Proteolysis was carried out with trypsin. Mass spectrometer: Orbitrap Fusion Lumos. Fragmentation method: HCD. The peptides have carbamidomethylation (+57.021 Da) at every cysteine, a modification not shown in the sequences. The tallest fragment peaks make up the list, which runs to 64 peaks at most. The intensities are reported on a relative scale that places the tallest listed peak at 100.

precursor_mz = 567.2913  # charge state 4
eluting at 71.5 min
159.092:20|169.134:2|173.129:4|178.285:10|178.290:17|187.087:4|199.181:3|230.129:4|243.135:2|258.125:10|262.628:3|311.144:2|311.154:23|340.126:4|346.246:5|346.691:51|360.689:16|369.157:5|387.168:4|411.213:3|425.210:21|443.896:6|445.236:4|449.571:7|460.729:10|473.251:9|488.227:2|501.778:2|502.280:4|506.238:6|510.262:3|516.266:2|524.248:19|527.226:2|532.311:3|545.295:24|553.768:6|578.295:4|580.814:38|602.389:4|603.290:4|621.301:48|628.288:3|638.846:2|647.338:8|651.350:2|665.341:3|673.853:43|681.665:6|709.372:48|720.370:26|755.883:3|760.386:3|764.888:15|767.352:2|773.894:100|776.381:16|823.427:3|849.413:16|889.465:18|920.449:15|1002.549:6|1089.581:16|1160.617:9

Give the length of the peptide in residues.
It contains 21 residues.

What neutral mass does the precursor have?
Computed: 2265.136 Da. Method: (m/z − 1.00728) × 4.

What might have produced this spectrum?
- ALHSDPVEAWASIIEDADKAK - high

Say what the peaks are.
346.246 y3
532.311 y5
647.338 y6
776.381 y7
889.465 y8
445.236 y8++
1002.549 y9
501.778 y9++
1089.581 y10
545.295 y10++
1160.617 y11
580.814 y11++
673.853 y12++
449.571 y12+++
709.372 y13++
473.251 y13+++
773.894 y14++
516.266 y14+++
823.427 y15++
524.248 b5
262.628 b5++
621.301 b6
311.154 b6++
720.370 b7
360.689 b7++
849.413 b8
425.210 b8++
920.449 b9
460.729 b9++
553.768 b10++
665.341 y12-NH3++
764.888 y14-H2O++
506.238 b5-H2O
603.290 b6-H2O
230.129 internal AW-CO
243.135 internal IE
258.125 internal AW
340.126 internal HSD
369.157 internal EAW-H2O
387.168 internal EAW
159.092 imm W